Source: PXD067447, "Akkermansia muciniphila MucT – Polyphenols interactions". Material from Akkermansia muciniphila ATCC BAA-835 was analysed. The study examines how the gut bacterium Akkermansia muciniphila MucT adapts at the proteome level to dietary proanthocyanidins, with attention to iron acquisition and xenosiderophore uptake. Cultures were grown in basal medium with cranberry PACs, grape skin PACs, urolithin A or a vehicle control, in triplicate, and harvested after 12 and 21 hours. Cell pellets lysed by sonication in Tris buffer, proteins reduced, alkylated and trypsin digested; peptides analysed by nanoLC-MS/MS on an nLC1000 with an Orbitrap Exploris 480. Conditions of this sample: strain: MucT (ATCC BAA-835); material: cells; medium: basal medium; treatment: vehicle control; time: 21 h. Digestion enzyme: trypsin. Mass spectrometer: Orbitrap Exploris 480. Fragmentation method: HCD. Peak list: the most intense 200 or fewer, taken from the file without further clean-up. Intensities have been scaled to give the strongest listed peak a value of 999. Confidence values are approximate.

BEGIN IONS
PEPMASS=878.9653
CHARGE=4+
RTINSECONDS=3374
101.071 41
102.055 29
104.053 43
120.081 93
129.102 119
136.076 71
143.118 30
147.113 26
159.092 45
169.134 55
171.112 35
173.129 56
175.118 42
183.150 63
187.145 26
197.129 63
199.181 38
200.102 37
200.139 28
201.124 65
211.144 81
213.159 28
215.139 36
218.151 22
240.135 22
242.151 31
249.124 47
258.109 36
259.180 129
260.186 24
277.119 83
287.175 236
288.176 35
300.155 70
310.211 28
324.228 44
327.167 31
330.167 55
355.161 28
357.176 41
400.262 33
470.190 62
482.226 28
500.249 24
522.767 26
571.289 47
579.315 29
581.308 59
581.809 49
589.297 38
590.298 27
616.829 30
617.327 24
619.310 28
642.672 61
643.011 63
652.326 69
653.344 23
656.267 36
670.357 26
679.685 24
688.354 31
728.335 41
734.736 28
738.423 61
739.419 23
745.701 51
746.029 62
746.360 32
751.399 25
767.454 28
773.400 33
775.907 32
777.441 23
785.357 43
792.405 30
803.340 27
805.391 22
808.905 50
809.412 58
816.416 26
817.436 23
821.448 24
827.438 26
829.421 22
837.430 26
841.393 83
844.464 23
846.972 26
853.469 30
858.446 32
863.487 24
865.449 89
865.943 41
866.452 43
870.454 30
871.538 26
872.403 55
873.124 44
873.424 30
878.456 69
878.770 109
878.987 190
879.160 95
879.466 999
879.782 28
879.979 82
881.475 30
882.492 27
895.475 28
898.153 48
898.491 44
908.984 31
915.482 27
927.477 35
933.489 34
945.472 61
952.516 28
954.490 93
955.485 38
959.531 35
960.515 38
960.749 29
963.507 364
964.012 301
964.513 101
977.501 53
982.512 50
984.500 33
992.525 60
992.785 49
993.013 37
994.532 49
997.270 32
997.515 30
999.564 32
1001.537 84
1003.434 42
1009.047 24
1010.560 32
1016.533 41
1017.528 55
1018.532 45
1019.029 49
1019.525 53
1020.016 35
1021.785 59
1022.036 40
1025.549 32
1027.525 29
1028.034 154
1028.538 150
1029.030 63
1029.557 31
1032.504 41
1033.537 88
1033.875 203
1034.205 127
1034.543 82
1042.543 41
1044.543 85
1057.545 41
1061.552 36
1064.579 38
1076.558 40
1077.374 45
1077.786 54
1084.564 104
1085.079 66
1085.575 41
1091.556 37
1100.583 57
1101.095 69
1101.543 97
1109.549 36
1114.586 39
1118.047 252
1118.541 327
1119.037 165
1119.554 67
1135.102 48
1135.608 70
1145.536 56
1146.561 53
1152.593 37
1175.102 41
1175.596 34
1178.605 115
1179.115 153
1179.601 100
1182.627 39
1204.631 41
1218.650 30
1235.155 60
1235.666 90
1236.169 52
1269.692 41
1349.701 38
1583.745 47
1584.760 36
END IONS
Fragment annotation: 101.071: immonium Q, 102.055: a1, 120.081: immonium F, 136.076: immonium Y, 175.118: y1, 249.124: a2, 277.119: b2, 310.211: int(PVL), 357.176: int(VQE), 500.249: b4-H2O, 571.289: b5-H2O, 589.297: b5, 590.298: b5 iso1, 642.672: y17³⁺, 643.011: y17³⁺ iso1, 670.357: b6-H2O, 688.354: b6, 738.423: y6, 773.400: y13²⁺, 808.905: y14²⁺, 809.412: y14²⁺ iso1, 816.416: b7, 853.469: y7, 865.449: y15²⁺, 865.943: y15²⁺ iso1, 866.452: y15²⁺ iso2, 945.472: b8, 954.490: y17-H2O²⁺, 963.507: y17²⁺, 964.012: y17²⁺ iso1, 964.513: y17²⁺ iso2, 982.512: y8, 1027.525: b9-NH3, 1028.034: y18²⁺, 1028.538: y18²⁺ iso1, 1029.030: y18²⁺ iso2, 1044.543: b9, 1084.564: y19²⁺, 1135.102: y20²⁺, 1135.608: y20²⁺ iso1, 1178.605: y21²⁺, 1179.115: y21²⁺ iso1, 1235.155: y22²⁺, 1235.666: y22²⁺ iso1, 1236.169: y22²⁺ iso2
Likeliest peptide: EFIQAVQEVLSTIEPVLAANSKYEDHAILER
Estimated confidence: near certain
PTMs: none
Formula: C157H250N40O51
Precursor error: +3.5 ppm
Cleavages seen: 18 of 30
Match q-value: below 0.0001
Protein: Glutamate dehydrogenase (Amuc_2051, B2UP90)
Protein positions: 22-52
Organism: Akkermansia muciniphila
Measured neutral mass: 3511.832 Da